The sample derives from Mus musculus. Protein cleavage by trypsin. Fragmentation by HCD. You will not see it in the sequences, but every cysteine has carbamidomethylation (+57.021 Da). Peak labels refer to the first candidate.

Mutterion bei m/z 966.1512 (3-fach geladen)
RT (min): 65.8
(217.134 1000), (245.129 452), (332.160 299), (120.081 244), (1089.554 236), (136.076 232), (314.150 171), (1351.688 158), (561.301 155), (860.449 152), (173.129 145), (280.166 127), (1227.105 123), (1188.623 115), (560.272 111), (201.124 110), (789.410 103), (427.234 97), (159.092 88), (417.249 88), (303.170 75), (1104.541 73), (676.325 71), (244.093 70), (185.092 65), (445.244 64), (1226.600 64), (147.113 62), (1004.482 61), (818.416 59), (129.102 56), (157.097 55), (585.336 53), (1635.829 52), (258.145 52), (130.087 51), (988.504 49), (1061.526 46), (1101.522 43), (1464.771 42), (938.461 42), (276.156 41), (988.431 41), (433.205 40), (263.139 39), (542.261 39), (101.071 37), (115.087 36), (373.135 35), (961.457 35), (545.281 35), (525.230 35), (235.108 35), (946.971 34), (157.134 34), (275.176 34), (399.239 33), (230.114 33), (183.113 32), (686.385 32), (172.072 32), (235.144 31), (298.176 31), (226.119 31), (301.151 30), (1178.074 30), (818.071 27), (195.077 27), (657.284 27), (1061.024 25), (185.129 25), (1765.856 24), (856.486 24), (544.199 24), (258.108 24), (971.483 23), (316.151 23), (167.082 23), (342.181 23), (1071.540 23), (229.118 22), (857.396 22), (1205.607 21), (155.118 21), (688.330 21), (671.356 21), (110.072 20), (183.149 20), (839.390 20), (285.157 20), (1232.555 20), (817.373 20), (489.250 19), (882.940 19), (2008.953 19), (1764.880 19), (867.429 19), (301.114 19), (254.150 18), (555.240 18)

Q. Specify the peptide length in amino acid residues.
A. 25 amino acid residues.

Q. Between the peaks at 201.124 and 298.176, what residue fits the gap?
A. The observed gap, 97.052, agrees with the residue mass of proline (P), 97.053.

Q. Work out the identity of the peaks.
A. Q immonium 101.071; F immonium 120.081; y1-H2O 129.102; y1-NH3 130.087; Y immonium 136.076; y1 147.113; int. SP-CO 157.097; int. AL-CO 157.134; int. SP-H2O 167.082; int. GN 172.072; a2 173.129; b2-H2O 183.113; int. SP 185.092; int. AL 185.129; b2 201.124; int. PF-CO 217.134; int. ID 229.118; int. TQ 230.114; int. FS 235.108; int. YV-CO 235.144; int. DQ 244.093; int. PF 245.129; int. QE 258.108; y2-H2O 258.145; int. YV 263.139; y2 276.156; b3-H2O 280.166; int. GNI 285.157; b3 298.176; int. EGN 301.114; int. TQA 301.151; int. SPF-H2O 314.150; int. SID 316.151; int. SPF 332.160; int. PFP 342.181; int. DQE 373.135; a4 417.249; b4-H2O 427.234; b4 445.244; int. PFPF 489.250; y9++ 545.281; int. PFSID 560.272; y4 561.301; b6-H2O 671.356; y5 676.325; int. PFSIDQ 688.330; y6 789.410; y14++ 818.416; y7 860.449; y15++ 882.940; y16-NH3++ 938.461; y16++ 946.971; y8-NH3 971.483; y8 988.504; y17++ 1004.482; y18++ 1061.024; y18++ isotope 1061.526; y9-H2O 1071.540; y9 1089.554; y19++ 1104.541; y20++ 1178.074; y10 1188.623; y21++ 1226.600; y21++ isotope 1227.105; y11 1351.688; y12 1464.771; y14 1635.829; y15 1764.880

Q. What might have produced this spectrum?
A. LSPFPFSIDQEGNIYVTQALDREEK, 99%

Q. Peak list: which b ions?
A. b2, b3 and b4.

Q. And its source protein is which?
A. Cadherin-17 (Cdh17, Q9R100), residues 278 to 302.

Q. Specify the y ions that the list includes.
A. y1, y2, y4, y5, y6, y7, y8, y9, y10, y11, y12, y14, y15, y16, y17, y18, y19, y20 and y21.

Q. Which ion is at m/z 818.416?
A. That peak, m/z 818.416, is y14++: the last 14 residues (GNIYVTQALDREEK), charge 2+.